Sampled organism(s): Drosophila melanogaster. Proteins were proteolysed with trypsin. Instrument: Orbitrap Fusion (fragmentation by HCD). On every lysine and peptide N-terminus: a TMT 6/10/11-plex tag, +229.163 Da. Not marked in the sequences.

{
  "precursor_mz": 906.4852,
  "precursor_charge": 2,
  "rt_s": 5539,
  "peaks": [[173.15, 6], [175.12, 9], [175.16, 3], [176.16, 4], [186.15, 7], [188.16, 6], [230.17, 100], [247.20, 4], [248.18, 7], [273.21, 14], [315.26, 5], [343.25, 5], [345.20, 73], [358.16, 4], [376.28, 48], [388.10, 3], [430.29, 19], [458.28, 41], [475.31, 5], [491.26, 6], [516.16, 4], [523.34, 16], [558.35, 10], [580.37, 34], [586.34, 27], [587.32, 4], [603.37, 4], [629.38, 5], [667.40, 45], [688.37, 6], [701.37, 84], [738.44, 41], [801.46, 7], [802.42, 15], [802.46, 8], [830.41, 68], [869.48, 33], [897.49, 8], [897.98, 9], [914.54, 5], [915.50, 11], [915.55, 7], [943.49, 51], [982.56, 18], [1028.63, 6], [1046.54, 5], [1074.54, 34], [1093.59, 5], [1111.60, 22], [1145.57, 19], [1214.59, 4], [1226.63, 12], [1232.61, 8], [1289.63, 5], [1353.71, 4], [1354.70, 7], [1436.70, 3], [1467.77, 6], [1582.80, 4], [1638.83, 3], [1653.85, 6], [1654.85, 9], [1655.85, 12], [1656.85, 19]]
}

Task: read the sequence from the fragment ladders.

Precursor m/z = 906.4852, charge = 2+, neutral mass = 1810.956 Da.

y ladder from the C-terminus, baseline water + proton = 19.018:
y1 376.28: +357.26 = K(+229.16)
y2 523.34: +147.06 = F
y3 580.37: +57.03 = G
y4 667.40: +87.03 = S
y5 738.44: +71.04 = A
y6 869.48: +131.04 = M
y7 982.56: +113.08 = L/I
y8 1111.60: +129.04 = E
y9 1226.63: +115.03 = D
y10 1354.70: +128.07 = Q
y11 1467.77: +113.07 = L/I
From the end of the y ladder to the whole peptide (MH+): 344.19 = D with the terminal +229.16

b ladder (N-terminus first), start = proton (1.007):
b1 345.20: +344.19 = D with the terminal +229.16
b2 458.28: +113.08 = L/I
b3 586.34: +128.06 = Q
b4 701.37: +115.03 = D
b5 830.41: +129.04 = E
b6 943.49: +113.08 = L/I
b7 1074.54: +131.05 = M
b8 1145.57: +71.03 = A
b9 1232.61: +87.04 = S
b10 1289.63: +57.02 = G
b11 1436.70: +147.07 = F
Difference between MH+ less water and the last b ion: 357.25 = K(+229.16)

The spectrum is assigned to DLQDELMASGFK, calculated mass 1810.954 Da. The steps do not tell L from I, so the letters chosen there are not shown by the ladders.

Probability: 99%
Annotated peaks: 230.17 -> tag ion | 345.20 -> b1 | 358.16 -> int(DEL) | 376.28 -> y1 | 430.29 -> a2 | 458.28 -> b2 | 523.34 -> y2 | 558.35 -> a3 | 580.37 -> y3 | 586.34 -> b3 | 667.40 -> y4 | 701.37 -> b4 | 738.44 -> y5 | 802.42 -> a5 | 830.41 -> b5 | 869.48 -> y6 | 897.49 -> p-18^2+ | 897.98 -> p-17^2+ | 915.50 -> a6 | 943.49 -> b6 | 982.56 -> y7 | 1046.54 -> a7 | 1074.54 -> b7 | 1093.59 -> y8-18 | 1111.60 -> y8 | 1145.57 -> b8 | 1214.59 -> b9-18 | 1226.63 -> y9 | 1232.61 -> b9 | 1289.63 -> b10 | 1354.70 -> y10 | 1436.70 -> b11 | 1467.77 -> y11
Probable co-eluting peptide: LDETIILYETSQR [z=2] - 175.12 -> y1 | 491.26 -> y4 | 587.32 -> b3 | 688.37 -> b4 | 801.46 -> b5 | 914.54 -> b6